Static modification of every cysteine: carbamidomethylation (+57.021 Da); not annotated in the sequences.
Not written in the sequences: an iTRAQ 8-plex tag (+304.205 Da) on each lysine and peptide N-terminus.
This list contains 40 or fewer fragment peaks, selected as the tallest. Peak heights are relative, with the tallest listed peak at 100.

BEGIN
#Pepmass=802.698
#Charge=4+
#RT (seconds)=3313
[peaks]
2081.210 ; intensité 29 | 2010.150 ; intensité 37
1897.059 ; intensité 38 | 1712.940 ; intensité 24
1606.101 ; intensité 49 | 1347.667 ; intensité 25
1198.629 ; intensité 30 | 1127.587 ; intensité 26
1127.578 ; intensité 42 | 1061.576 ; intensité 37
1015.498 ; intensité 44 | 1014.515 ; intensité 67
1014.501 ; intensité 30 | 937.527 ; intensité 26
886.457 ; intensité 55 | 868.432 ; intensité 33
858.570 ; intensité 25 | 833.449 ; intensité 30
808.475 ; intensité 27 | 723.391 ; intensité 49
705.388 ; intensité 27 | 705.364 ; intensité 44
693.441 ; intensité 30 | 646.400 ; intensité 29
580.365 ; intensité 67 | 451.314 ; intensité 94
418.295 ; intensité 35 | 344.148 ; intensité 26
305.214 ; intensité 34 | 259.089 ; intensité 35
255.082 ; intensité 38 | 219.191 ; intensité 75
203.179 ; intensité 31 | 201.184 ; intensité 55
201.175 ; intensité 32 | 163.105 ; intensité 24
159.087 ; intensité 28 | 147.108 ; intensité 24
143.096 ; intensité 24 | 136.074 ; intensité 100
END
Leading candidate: SETTYQIALAIKDEVEDLEK
Assignment confidence: firm
Molecular formula: C121[13C]21H235N32[15N]3O47; Intensity explained: 51%; Cleavages seen: 12 of 19; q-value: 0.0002; Neutral mass: 3206.763 Da; Stretches of unproven order: S1-T4, A10-I11, K12-V15
Annotation:
y1: 451.314
y2: 580.365
y3: 693.441
y4: 808.475
y5: 937.527
y9: 1712.940
y11: 1897.059
y12: 2010.150
y13: 2081.210
b4: 723.391
b5: 886.457
b6: 1014.501
b7: 1127.587
b8: 1198.629
b4-H2O: 705.364
b5-H2O: 868.432
internal DEV: 344.148
imm. Y: 136.074
cleaved tag: 305.214

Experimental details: The origin of the sample is Arachis hypogaea. The sample: run type: fraction series; material: shell; extract: high-pH reversed-phase peptide fraction; itraq channels: mixed treatment conditions. Protease for the digest: trypsin. The measurements were made on TripleTOF 5600.